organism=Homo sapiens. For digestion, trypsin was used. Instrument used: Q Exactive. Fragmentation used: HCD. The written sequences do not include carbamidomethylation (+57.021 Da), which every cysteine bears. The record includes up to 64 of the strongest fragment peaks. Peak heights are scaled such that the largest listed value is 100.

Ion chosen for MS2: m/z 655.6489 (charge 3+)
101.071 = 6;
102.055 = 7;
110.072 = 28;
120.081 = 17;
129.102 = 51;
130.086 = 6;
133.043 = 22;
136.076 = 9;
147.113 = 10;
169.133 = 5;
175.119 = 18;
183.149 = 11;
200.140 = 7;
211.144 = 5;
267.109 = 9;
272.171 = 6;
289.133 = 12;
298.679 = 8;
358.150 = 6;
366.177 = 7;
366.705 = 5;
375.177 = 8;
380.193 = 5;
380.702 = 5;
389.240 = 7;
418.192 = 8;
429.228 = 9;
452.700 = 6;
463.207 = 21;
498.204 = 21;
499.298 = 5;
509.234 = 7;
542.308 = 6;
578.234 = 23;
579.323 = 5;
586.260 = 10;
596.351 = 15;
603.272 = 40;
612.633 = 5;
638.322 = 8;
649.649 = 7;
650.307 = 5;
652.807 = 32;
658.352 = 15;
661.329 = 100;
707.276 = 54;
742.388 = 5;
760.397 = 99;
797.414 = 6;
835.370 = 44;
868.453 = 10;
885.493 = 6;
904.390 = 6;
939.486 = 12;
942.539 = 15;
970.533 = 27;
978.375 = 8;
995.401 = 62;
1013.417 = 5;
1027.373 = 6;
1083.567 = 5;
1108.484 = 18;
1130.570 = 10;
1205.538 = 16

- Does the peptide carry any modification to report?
  None.

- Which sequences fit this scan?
  - ERFLDVPLCKEDCQR | 99%

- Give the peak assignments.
  imm(Q) 101.071, a1 102.055, imm(F) 120.081, imm(C(cam)) 133.043, y1 175.119, internal PL-28 183.149, internal PL 211.144, internal CK 289.133, b6(2+) 380.702, y6(2+) 418.192, b7(2+) 429.228, y3 463.207, y7(2+) 498.204, y4 578.234, y9(2+) 603.272, y14(3+) 612.633, p-18(3+) 649.649, y10(2+) 652.807, b5 661.329, y5 707.276, b6-18 742.388, b6 760.397, y6 835.370, a8 942.539, b8 970.533, y7-17 978.375, y7 995.401, y8 1108.484, b9 1130.570, y9 1205.538